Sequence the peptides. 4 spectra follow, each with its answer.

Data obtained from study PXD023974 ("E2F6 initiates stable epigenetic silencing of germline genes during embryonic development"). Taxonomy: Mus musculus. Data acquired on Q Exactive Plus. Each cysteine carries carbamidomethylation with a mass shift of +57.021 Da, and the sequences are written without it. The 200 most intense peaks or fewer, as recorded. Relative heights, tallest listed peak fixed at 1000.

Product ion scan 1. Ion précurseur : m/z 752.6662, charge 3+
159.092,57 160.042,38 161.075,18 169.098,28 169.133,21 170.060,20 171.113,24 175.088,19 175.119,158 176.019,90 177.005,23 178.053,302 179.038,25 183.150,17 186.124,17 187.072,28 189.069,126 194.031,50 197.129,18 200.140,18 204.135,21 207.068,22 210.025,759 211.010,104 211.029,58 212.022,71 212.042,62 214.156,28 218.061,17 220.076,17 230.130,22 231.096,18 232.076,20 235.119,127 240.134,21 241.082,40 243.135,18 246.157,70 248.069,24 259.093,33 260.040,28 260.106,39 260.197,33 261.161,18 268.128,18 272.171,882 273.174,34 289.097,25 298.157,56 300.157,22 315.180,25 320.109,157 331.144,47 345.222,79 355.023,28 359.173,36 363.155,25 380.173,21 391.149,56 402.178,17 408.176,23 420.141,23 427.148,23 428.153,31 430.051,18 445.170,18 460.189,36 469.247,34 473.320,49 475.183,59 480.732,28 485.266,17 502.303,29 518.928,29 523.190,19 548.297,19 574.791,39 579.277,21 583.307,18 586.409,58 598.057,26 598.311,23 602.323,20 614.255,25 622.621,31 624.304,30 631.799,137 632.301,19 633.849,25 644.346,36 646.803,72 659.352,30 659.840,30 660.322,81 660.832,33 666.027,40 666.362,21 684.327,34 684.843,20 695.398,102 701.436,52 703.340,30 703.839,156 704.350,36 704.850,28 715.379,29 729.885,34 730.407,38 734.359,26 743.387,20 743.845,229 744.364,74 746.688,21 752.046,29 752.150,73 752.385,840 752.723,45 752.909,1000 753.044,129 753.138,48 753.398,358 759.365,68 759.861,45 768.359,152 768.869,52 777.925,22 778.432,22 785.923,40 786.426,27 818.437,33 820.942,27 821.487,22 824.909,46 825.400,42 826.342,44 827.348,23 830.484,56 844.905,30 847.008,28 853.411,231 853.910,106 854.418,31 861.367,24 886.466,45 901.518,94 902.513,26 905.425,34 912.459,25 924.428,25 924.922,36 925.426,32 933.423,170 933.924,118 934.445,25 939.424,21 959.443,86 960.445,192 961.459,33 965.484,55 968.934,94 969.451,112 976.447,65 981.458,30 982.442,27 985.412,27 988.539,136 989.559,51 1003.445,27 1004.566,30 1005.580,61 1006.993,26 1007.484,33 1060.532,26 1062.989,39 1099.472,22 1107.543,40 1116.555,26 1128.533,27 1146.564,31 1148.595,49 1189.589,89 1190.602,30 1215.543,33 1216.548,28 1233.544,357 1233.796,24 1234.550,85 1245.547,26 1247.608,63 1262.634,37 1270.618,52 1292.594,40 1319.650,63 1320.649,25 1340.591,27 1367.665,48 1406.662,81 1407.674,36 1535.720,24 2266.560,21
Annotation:
- y1 +R, 175.119
- y2 +A, 246.157
- y3 +V, 345.222
- y4 +K, 473.320
- y5 +L, 586.409
- y6 +D, 701.436
- y7 +E, 830.484
- y8 +A, 901.518
- y9 +S, 988.539
- y10 +C, 1148.595
- y10(2+), 574.791
- y11 +N, 1262.634
- y11(2+), 631.799
- y12 +G, 1319.650
- y12(2+), 660.322
- y13 +S, 1406.662
- y13(2+), 703.839
- y14 +E, 1535.720
- y14(2+), 768.359
- y15(2+) +L, 824.909
- y16(2+) +G, 853.411
- y17(2+) +C, 933.423
- y18(2+) +A, 968.934
- y20(2+) +GM, 1062.989
- b2 +MG, 189.069
- b3 +M, 320.109
- b4 +A, 391.149
- y11-17, 1245.547
- y14-18(2+), 759.365
- y16-17(2+), 844.905
- y17-18(2+), 924.428
- y17-17(2+), 924.922
- y18-17(2+), 960.445
- a2, 161.075
- a4, 363.155
- precursor-18(3+), 746.688
- int. GMA, 260.106
- int. ACG, 289.097
- int. GLE, 300.157
- int. CGL, 331.144
- int. ACGL, 402.178
- int. GMAC, 420.141
- int. CGLE, 460.189
- y11(2+) isotope, 632.301
- y12(2+) isotope, 660.832
- y13(2+) isotope, 704.350
- y13(2+) 2nd isotope, 704.850
- y14-18(2+) isotope, 759.861
- y14(2+) isotope, 768.869
- y15(2+) isotope, 825.400
- y16(2+) isotope, 853.910
- y16(2+) 2nd isotope, 854.418
- y8 isotope, 902.513
- y17-17(2+) isotope, 925.426
- y17(2+) isotope, 933.924
- y18(2+) isotope, 969.451
- y9 isotope, 989.559
- y12 isotope, 1320.649
- y13 isotope, 1407.674
Top hit: MGMACGLESGNCSAEDLKVAR [very strong, 99%]
Chemical formula: C88H150N28O33S4

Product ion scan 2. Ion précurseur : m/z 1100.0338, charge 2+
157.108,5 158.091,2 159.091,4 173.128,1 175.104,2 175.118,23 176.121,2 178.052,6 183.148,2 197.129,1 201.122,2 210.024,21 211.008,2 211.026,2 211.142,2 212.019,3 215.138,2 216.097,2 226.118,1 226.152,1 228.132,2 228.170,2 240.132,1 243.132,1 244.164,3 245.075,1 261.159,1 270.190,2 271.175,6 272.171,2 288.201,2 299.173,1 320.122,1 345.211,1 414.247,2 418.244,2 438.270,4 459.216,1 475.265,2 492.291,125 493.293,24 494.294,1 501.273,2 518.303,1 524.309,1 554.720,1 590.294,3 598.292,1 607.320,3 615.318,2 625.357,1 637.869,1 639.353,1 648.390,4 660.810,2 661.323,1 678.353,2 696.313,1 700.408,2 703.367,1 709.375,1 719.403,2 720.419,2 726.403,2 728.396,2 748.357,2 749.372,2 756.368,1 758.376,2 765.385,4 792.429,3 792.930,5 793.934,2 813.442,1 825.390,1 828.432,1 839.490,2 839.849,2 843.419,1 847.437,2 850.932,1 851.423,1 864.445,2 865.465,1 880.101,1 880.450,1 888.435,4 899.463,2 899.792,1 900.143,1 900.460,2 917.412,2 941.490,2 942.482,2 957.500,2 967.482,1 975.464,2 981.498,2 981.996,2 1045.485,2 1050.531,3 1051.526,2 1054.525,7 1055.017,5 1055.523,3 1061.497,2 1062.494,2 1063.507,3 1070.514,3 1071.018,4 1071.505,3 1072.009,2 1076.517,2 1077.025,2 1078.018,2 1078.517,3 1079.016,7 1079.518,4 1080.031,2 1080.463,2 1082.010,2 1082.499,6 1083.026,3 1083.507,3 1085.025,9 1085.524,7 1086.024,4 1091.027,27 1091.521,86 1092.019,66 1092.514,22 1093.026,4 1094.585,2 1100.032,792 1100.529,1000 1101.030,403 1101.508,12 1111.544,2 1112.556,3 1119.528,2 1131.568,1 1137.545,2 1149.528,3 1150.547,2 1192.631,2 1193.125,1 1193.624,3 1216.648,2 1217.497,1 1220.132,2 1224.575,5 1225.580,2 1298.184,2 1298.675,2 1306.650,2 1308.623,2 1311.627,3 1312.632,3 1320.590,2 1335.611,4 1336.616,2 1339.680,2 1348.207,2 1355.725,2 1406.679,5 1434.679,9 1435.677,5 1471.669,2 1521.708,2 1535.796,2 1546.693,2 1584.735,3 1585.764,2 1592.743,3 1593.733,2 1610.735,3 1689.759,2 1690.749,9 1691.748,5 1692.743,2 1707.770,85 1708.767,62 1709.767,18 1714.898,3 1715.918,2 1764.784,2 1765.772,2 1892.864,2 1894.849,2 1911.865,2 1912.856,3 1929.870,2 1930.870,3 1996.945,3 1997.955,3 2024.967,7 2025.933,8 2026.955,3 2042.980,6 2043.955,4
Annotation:
- y1 +R, 175.118
- y2 +L, 288.201
- y4 +GF, 492.291
- y5 +D, 607.320
- y6 +A, 678.353
- y7 +S, 765.385
- y8 +V, 864.445
- y9 +W, 1050.531
- y12 +SSS, 1311.627
- y13 +C, 1471.669
- y14 +L, 1584.735
- y18, 1929.870
- y19 +L, 2042.980
- b2 +RL, 270.190
- b4 +SG, 414.247
- b5 +S, 501.273
- b6 +N, 615.318
- b7 +L, 728.396
- b8 +C, 888.435
- b9 +S, 975.464
- b10 +S, 1062.494
- b11 +S, 1149.528
- b12 +W, 1335.611
- b13 +V, 1434.679
- b14 +S, 1521.708
- b15 +A, 1592.743
- b16 +D, 1707.770
- b17 +G, 1764.784
- b18 +F, 1911.865
- b19 +L, 2024.967
- y1-18, 157.108
- y1-17, 158.091
- y2-17, 271.175
- y3-17, 418.244
- y4-17, 475.265
- y5-17, 590.294
- y6-17, 661.323
- y7-17, 748.357
- y8-17, 847.437
- y18-17, 1912.856
- y19-17, 2025.933
- b6-17, 598.292
- b16-18, 1689.759
- b16-17, 1690.749
- b18-17, 1894.849
- a7, 700.408
- a13, 1406.679
- a19, 1996.945
- precursor-18(2+), 1091.027
- precursor-17(2+), 1091.521
- precursor(2+), 1100.032
- int. LS-28, 173.128
- int. LS, 201.122
- int. NL, 228.132
- int. FL, 261.159
- int. DGF, 320.122
- immonium W, 159.091
- y1 isotope, 176.121
- y4 isotope, 493.293
- y4 2nd isotope, 494.294
- y7-17 isotope, 749.372
- y9 isotope, 1051.526
- b10 isotope, 1063.507
- precursor-17(2+) isotope, 1092.019
- precursor-17(2+) 2nd isotope, 1092.514
- precursor-17(2+) 3rd isotope, 1093.026
- precursor(2+) isotope, 1100.529
- precursor(2+) 2nd isotope, 1101.030
- b11 isotope, 1150.547
- y12 isotope, 1312.632
- b12 isotope, 1336.616
- b13 isotope, 1435.677
- y14 isotope, 1585.764
- b15 isotope, 1593.733
- b16-17 isotope, 1691.748
- b16-17 2nd isotope, 1692.743
- b16 isotope, 1708.767
- b16 2nd isotope, 1709.767
- b17 isotope, 1765.772
- y18 isotope, 1930.870
- a19 isotope, 1997.955
- y19-17 isotope, 2026.955
- y19 isotope, 2043.955
Top hit: RLSGSNLCSSSWVSADGFLR [very strong, 99%]
Chemical formula: C93H147N29O31S

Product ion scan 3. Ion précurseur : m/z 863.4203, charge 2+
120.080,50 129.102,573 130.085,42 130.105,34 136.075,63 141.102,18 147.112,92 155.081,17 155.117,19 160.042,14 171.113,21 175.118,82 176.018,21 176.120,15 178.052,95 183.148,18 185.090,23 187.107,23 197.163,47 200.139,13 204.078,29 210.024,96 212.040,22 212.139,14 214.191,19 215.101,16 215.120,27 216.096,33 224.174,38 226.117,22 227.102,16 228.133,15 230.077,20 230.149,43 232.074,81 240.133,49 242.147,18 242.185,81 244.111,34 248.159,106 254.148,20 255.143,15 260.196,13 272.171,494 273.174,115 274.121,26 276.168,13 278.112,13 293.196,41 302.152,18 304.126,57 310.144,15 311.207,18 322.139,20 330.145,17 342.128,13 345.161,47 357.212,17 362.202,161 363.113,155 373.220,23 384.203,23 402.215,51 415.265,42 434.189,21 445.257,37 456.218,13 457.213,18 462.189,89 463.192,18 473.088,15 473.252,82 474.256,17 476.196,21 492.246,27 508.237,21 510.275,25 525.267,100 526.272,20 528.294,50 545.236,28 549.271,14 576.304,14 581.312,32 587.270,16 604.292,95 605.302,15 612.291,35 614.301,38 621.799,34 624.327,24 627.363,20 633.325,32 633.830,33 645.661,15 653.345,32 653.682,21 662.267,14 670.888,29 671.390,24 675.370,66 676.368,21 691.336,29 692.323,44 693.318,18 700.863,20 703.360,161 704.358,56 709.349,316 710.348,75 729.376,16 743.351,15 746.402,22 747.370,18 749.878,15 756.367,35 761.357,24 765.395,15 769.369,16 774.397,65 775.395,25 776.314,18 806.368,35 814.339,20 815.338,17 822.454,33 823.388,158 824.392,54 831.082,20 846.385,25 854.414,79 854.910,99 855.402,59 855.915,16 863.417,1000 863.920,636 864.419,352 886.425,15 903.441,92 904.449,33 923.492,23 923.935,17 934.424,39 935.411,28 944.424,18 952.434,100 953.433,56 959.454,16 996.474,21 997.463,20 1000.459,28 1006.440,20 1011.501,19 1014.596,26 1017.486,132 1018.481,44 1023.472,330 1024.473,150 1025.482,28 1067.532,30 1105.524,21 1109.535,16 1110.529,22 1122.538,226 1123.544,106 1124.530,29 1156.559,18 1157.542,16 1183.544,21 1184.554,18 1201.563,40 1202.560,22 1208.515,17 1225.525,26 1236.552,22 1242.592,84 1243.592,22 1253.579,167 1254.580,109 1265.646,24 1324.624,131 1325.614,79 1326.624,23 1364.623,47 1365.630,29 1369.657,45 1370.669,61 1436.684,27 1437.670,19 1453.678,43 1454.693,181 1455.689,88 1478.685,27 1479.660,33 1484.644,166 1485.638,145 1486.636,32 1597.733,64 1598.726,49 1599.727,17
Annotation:
- y1 +K, 147.112
- y2 +T, 248.159
- y3 +N, 362.202
- y4 +Y, 525.267
- y5 +S, 612.291
- y6 +P, 709.349
- y7 +N, 823.388
- y8 +E, 952.434
- y9 +A, 1023.472
- y10 +V, 1122.538
- y11 +M, 1253.579
- y12 +A, 1324.624
- y13 +C, 1484.644
- y14 +L, 1597.733
- b2 +KL, 242.185
- b3 +C, 402.215
- b4 +A, 473.252
- b5 +M, 604.292
- b6 +V, 703.360
- b7 +A, 774.397
- b8 +E, 903.441
- b9 +N, 1017.486
- b11 +PS, 1201.563
- b12 +Y, 1364.623
- y1-18, 129.102
- y1-17, 130.085
- y2-18, 230.149
- y4-17, 508.237
- y6-18, 691.336
- y6-17, 692.323
- y7-17, 806.368
- y8-18, 934.424
- y8-17, 935.411
- y9-17, 1006.440
- y11-17, 1236.552
- b2-18, 224.174
- b3-18, 384.203
- b5-17, 587.270
- b9-17, 1000.459
- b11-18, 1183.544
- a2, 214.191
- a4, 445.257
- a5, 576.304
- a6, 675.370
- a7, 746.402
- precursor-18(2+), 854.414
- precursor-17(2+), 854.910
- precursor(2+), 863.417
- int. VA, 171.113
- int. PS, 185.090
- int. CA-28, 204.078
- int. NT, 216.096
- int. CA, 232.074
- int. LC, 274.121
- int. YN, 278.112
- int. AMV, 302.152
- int. LCA, 345.161
- int. CAM, 363.113
- int. CAMV, 462.189
- int. LCAM, 476.196
- immonium Y, 136.075
- y1-18 isotope, 130.105
- int. CAMV isotope, 463.192
- b4 isotope, 474.256
- y4 isotope, 526.272
- b5 isotope, 605.302
- a6 isotope, 676.368
- y6-17 isotope, 693.318
- b6 isotope, 704.358
- y6 isotope, 710.348
- b7 isotope, 775.395
- y7 isotope, 824.392
- precursor-17(2+) isotope, 855.402
- precursor-17(2+) 2nd isotope, 855.915
- precursor(2+) isotope, 863.920
- precursor(2+) 2nd isotope, 864.419
- b8 isotope, 904.449
- y8 isotope, 953.433
- b9 isotope, 1018.481
- y9 isotope, 1024.473
- y9 2nd isotope, 1025.482
- y10 isotope, 1123.544
- y10 2nd isotope, 1124.530
- b11-18 isotope, 1184.554
- b11 isotope, 1202.560
- y11 isotope, 1254.580
- y12 isotope, 1325.614
- y12 2nd isotope, 1326.624
- b12 isotope, 1365.630
- y13 isotope, 1485.638
- y13 2nd isotope, 1486.636
- y14 isotope, 1598.726
- y14 2nd isotope, 1599.727
Top hit: KLCAMVAENPSYNTK [very strong, 99%]
Chemical formula: C73H120N20O24S2

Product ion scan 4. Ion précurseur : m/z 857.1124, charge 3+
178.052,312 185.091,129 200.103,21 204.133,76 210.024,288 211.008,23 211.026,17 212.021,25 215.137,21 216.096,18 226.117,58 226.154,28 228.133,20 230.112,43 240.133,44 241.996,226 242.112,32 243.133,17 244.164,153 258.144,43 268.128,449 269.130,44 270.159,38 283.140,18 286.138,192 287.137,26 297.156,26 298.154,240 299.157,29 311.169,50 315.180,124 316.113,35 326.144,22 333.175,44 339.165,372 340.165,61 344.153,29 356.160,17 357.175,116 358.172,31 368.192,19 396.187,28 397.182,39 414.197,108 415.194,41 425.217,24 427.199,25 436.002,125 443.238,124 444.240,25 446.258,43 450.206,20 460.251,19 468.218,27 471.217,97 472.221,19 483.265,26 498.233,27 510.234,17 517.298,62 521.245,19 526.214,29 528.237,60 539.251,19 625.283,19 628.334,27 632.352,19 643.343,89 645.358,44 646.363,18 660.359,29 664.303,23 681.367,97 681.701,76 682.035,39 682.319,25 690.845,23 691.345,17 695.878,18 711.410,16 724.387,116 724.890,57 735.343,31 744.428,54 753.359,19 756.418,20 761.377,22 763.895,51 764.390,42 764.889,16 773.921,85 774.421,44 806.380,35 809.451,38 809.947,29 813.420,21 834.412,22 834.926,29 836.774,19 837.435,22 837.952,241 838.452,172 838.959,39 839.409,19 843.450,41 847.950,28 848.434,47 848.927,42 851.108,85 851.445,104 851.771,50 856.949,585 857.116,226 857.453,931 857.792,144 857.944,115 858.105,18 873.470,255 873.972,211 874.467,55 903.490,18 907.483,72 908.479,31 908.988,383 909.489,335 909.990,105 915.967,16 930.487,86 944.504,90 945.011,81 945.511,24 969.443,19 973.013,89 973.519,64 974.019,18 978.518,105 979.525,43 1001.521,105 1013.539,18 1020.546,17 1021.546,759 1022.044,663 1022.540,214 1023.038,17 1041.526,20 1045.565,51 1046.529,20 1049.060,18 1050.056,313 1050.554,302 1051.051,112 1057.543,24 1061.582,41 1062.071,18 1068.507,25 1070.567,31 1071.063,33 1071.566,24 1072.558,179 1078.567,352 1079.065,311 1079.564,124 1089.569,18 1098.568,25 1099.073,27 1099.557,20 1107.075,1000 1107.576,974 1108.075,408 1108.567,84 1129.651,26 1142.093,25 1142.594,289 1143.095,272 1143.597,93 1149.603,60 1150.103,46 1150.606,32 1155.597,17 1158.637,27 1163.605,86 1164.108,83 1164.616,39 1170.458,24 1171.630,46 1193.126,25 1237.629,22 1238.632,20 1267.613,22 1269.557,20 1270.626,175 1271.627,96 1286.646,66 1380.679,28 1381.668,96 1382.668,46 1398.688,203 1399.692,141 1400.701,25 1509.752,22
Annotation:
- y14(2+), 660.359
- y15(2+) +A, 695.878
- y16(2+) +G, 724.387
- y17(2+) +V, 773.921
- y19(2+) +GA, 837.952
- y20(2+) +A, 873.470
- y21(2+) +A, 908.988
- y22(2+) +A, 944.504
- y23(2+) +G, 973.013
- y24(2+) +P, 1021.546
- y25(2+) +G, 1050.056
- y26(2+) +G, 1078.567
- y27(2+) +G, 1107.075
- y28(2+) +A, 1142.594
- y29(2+) +T, 1193.126
- b2 +[+42.0106]-AA, 185.091
- b3 +T, 286.138
- b4 +A, 357.175
- b5 +G, 414.197
- b6 +G, 471.217
- b7 +G, 528.237
- b9 +PG, 682.319
- y27-17(2+), 1098.568
- b3-18, 268.128
- b4-18, 339.165
- b5-18, 396.187
- b7-18, 510.234
- b9-18, 664.303
- b10-18, 735.343
- b11-18, 806.380
- a3, 258.144
- precursor-18(3+), 851.108
- precursor(3+), 857.116
- int. GAA, 200.103
- int. ASG, 216.096
- int. PGA, 226.117
- int. GAV, 228.133
- int. TAG, 230.112
- int. GPGA, 283.140
- int. TAGG, 287.137
- int. PGAA, 297.156
- int. PGAAA, 368.192
- int. PGAAAG, 425.217
- b3-18 isotope, 269.130
- b4-18 isotope, 340.165
- b5 isotope, 415.194
- b6 isotope, 472.221
- y16(2+) isotope, 724.890
- y17(2+) isotope, 774.421
- y19(2+) isotope, 838.452
- y19(2+) 2nd isotope, 838.959
- precursor-18(3+) isotope, 851.445
- precursor-18(3+) 2nd isotope, 851.771
- y20(2+) isotope, 873.972
- y20(2+) 2nd isotope, 874.467
- y21(2+) isotope, 909.489
- y21(2+) 2nd isotope, 909.990
- y22(2+) isotope, 945.011
- y22(2+) 2nd isotope, 945.511
- y23(2+) isotope, 973.519
- y23(2+) 2nd isotope, 974.019
- y24(2+) isotope, 1022.044
- y24(2+) 2nd isotope, 1022.540
- y24(2+) 3rd isotope, 1023.038
- y25(2+) isotope, 1050.554
- y25(2+) 2nd isotope, 1051.051
- y26(2+) isotope, 1079.065
- y26(2+) 2nd isotope, 1079.564
- y27-17(2+) isotope, 1099.073
- y27-17(2+) 2nd isotope, 1099.557
- y27(2+) isotope, 1107.576
- y27(2+) 2nd isotope, 1108.075
- y27(2+) 3rd isotope, 1108.567
- y28(2+) isotope, 1143.095
- y28(2+) 2nd isotope, 1143.597
Top hit: [+42.0106]-AATAGGGPGAAAGAVGAGGAAAASGLAVYRR [very strong, 99%]
Chemical formula: C108H177N37O36